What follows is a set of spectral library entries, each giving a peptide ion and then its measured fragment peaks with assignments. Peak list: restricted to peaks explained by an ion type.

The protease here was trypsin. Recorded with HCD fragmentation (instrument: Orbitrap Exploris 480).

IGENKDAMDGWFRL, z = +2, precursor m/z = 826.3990
102.055=36 = immonium E
120.081=67 = immonium F
159.091=100 = immonium W
171.112=14 = b2
288.202=14 = y2
301.115=14 = int GEN
657.316=15 = b6
676.823=24 = y11^2
678.370=37 = y5
741.351=12 = y12^2
761.343=14 = y13-17^2
769.856=55 = y13^2
793.394=25 = y6
817.395=23 = prec-18^2
817.885=43 = prec-17^2
924.435=27 = y7
974.420=18 = b9
995.471=38 = y8
1110.504=63 = y9
1238.610=19 = y10
P(correct): 0.99

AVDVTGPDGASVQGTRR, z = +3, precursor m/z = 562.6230
101.071=8 = immonium Q
112.087=4 = immonium R-17
143.118=57 = a2
171.113=30 = b2
175.119=14 = y1
187.108=15 = int SV
201.124=4 = int VT
213.087=3 = int PD
215.102=7 = int VD
286.139=43 = b3
316.151=4 = int DVT
357.215=8 = a4
385.209=5 = b4
466.257=72 = y9^2
486.256=4 = b5
515.260=4 = y10-17^2
523.771=18 = y10^2
556.617=3 = prec-18^3
556.953=5 = prec-17^3
572.296=26 = y11^2
591.806=3 = y12-18^2
592.298=5 = y12-17^2
600.807=53 = y12^2
642.330=6 = y13-18^2
642.819=8 = y13-17^2
651.331=100 = y13^2
700.865=29 = y14^2
749.375=6 = y15-18^2
758.379=84 = y15^2
P(correct): 0.99

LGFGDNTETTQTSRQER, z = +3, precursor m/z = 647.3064
102.055=7 = immonium E
112.087=2 = immonium R-17
120.081=85 = immonium F
143.117=6 = a2
158.092=2 = y1-17
171.112=13 = b2
175.119=30 = y1
177.102=14 = int GF-28
205.096=8 = int GF
262.119=3 = int GFG
318.184=2 = b3
320.126=3 = int FGD
553.782=10 = y9^2
590.604=9 = y15^3
618.303=14 = y10^2
641.310=6 = prec-18^3
641.636=5 = prec-17^3
668.827=18 = y11^2
717.340=5 = y12-17^2
725.845=29 = y12^2
774.845=3 = y13-17^2
783.361=25 = y13^2
802.869=6 = y14-18^2
803.358=11 = y14-17^2
811.870=100 = y14^2
885.406=32 = y15^2
904.903=3 = y16-18^2
905.407=6 = y16-17^2
913.916=83 = y16^2
P(correct): 0.99